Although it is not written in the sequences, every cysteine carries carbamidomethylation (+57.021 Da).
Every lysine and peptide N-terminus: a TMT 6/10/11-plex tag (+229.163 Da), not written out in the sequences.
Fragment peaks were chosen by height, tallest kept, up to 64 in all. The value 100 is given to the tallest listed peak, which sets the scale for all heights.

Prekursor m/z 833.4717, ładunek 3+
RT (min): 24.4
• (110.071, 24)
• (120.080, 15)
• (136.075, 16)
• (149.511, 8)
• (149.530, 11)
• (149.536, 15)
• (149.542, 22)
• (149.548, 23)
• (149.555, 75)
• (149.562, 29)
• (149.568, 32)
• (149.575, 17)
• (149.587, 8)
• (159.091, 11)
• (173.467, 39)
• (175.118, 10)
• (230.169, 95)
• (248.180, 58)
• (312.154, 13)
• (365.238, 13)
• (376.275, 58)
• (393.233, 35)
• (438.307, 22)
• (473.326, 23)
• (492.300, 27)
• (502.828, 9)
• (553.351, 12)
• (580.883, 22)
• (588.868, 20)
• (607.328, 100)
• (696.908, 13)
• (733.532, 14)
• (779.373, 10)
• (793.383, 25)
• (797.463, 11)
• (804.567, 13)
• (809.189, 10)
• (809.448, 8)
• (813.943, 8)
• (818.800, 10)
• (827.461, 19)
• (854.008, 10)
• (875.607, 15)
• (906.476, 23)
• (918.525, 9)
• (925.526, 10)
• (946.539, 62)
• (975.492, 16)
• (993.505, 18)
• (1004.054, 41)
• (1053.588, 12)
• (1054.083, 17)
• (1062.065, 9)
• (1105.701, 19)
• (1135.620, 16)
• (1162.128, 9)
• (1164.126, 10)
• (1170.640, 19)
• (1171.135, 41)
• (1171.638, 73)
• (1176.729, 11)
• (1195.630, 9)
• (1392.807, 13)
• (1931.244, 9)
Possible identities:
1. YVN(+0.98)GELSLSEATEAAKK (prob. 0.99)
Calculated mass: 2497.3884 Da; Precursor error: +1.9 ppm; Backbone bonds with an ion: 13 of 16; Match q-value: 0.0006; Source protein: protein disulfide-isomerase (CTHT_0065740, G0SGB6); Protein positions: 277-293; Taxon: Chaetomium thermophilum; Observed mass: 2497.393 Da; Order not fixed by the main ion series: G4-L6, S9-E10
Ion assignments:
• (110.071, 24) (?)
• (120.080, 15) (?)
• (136.075, 16) (Y immonium)
• (149.511, 8) (?)
• (149.530, 11) (?)
• (149.536, 15) (?)
• (149.542, 22) (?)
• (149.548, 23) (?)
• (149.555, 75) (?)
• (149.562, 29) (?)
• (149.568, 32) (?)
• (149.575, 17) (?)
• (149.587, 8) (?)
• (159.091, 11) (?)
• (173.467, 39) (?)
• (175.118, 10) (?)
• (230.169, 95) (cleaved tag)
• (248.180, 58) (?)
• (312.154, 13) (?)
• (365.238, 13) (a1)
• (376.275, 58) (y1)
• (393.233, 35) (b1)
• (438.307, 22) (y4²⁺)
• (473.326, 23) (?)
• (492.300, 27) (b2)
• (502.828, 9) (y5²⁺)
• (553.351, 12) (y6²⁺)
• (580.883, 22) (?)
• (588.868, 20) (y7²⁺)
• (607.328, 100) (b3)
• (696.908, 13) (y9²⁺)
• (733.532, 14) (y2)
• (779.373, 10) (?)
• (793.383, 25) (?)
• (797.463, 11) (?)
• (804.567, 13) (y3)
• (809.189, 10) (?)
• (809.448, 8) (?)
• (813.943, 8) (?)
• (818.800, 10) (?)
• (827.461, 19) (p-H2O³⁺)
• (854.008, 10) (?)
• (875.607, 15) (y4)
• (906.476, 23) (b6)
• (918.525, 9) (?)
• (925.526, 10) (?)
• (946.539, 62) (y14²⁺)
• (975.492, 16) (b7-H2O)
• (993.505, 18) (b7)
• (1004.054, 41) (y15²⁺)
• (1053.588, 12) (y16²⁺)
• (1054.083, 17) (y16²⁺ M+1)
• (1062.065, 9) (b16²⁺)
• (1105.701, 19) (y6)
• (1135.620, 16) (?)
• (1162.128, 9) (?)
• (1164.126, 10) (?)
• (1170.640, 19) (?)
• (1171.135, 41) (?)
• (1171.638, 73) (?)
• (1176.729, 11) (y7)
• (1195.630, 9) (?)
• (1392.807, 13) (y9)
• (1931.244, 9) (?)

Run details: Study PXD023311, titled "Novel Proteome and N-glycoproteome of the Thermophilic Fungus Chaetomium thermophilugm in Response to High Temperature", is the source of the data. The sample comes from Thermochaetoides thermophila. Recorded for this sample: strain: CGMCC 3.17990; material: mycelium; medium: CCM medium; time: 3 days growth; temperature: 30, 50 and 55 °C mixed in one TMT set; fraction: 14. Cleaved with trypsin. The instrument in this experiment was Q Exactive Plus; ions were fragmented by HCD.